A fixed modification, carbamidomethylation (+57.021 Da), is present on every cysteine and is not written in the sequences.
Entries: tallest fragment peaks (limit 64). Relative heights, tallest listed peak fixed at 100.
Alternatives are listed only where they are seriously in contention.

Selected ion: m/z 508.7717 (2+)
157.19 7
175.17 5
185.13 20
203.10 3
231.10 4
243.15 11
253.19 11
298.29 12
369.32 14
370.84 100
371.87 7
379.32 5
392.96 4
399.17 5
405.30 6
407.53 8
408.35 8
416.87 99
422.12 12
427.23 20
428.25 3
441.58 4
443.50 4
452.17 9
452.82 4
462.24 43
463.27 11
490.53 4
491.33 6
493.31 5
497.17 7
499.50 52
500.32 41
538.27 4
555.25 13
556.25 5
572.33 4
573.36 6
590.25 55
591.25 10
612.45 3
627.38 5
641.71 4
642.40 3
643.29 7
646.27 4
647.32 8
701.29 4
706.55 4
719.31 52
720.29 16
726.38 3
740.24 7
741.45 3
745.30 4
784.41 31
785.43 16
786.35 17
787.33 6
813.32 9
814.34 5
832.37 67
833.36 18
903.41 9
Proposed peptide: LALEQGTER
Confidence: 99%
Mods: none
Calculated monoisotopic mass: 1015.5298 Da
Precursor mass error: -1.0 ppm
Explained intensity: 56%
Assignments: y(1) = 175.17, b(2) = 185.13, b(3) = 298.29, y(3) = 405.30, y(7) 2+ = 416.87, b(4) = 427.23, b(4) isotope = 428.25, y(8) 2+ = 452.17, y(4) = 462.24, y(4) isotope = 463.27, precursor-H2O 2+ = 499.50, b(5)-NH3 = 538.27, b(5) = 555.25, b(5) isotope = 556.25, y(5)-H2O = 572.33, y(5) = 590.25, y(5) isotope = 591.25, b(6) = 612.45, y(6)-H2O = 701.29, y(6) = 719.31, y(6) isotope = 720.29, y(7) = 832.37, y(7) isotope = 833.36, y(8) = 903.41

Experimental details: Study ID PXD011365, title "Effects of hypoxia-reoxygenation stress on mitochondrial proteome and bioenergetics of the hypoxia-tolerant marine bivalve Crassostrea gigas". Species: Magallana gigas. The sample: material: gill mitochondria; extract: phosphoprotein-enriched mitochondrial proteins. The peptides result from digestion with trypsin. MS2 resolution: low (0.5 m/z tolerance).